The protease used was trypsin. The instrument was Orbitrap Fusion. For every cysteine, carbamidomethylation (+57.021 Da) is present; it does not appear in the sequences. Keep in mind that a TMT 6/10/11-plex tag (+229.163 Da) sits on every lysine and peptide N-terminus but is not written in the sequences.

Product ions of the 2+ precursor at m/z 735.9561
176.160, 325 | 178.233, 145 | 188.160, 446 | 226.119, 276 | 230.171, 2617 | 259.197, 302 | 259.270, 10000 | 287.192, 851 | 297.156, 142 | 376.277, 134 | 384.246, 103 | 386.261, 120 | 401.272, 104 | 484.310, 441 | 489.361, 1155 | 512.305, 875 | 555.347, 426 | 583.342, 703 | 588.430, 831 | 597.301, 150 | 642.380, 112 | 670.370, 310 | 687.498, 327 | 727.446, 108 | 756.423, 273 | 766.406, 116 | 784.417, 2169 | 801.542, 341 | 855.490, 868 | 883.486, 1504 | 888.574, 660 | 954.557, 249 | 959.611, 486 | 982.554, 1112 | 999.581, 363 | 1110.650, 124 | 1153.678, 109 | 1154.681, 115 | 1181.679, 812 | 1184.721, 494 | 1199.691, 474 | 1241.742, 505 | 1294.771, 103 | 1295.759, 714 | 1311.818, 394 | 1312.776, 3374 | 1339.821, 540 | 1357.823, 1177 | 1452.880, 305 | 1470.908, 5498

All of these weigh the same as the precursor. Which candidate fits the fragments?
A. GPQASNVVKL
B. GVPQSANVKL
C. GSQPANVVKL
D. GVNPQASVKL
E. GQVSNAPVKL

GPQASNVVKL, listed as A. Matching the b and y ions to the spectrum gives 17 for A, 8 for B, 12 for C, 8 for D and 7 for E.

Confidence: near certain
Ion assignments: 489.361 y(2), 588.430 y(3), 687.498 y(4), 801.542 y(5), 401.272 y(5)^2, 888.574 y(6), 959.611 y(7), 1184.721 y(9), 287.192 b(1), 384.246 b(2), 512.305 b(3), 583.342 b(4), 670.370 b(5), 784.417 b(6), 883.486 b(7), 982.554 b(8), 1339.821 b(9), 766.406 b(6)-H2O, 259.197 a(1), 484.310 a(3), 555.347 a(4), 642.380 a(5), 756.423 a(6), 855.490 a(7), 954.557 a(8), 1311.818 a(9), 727.446 precursor-NH3^2, 1470.908 precursor, 297.156 internal PQA, 597.301 internal PQASNV, 230.171 whole tag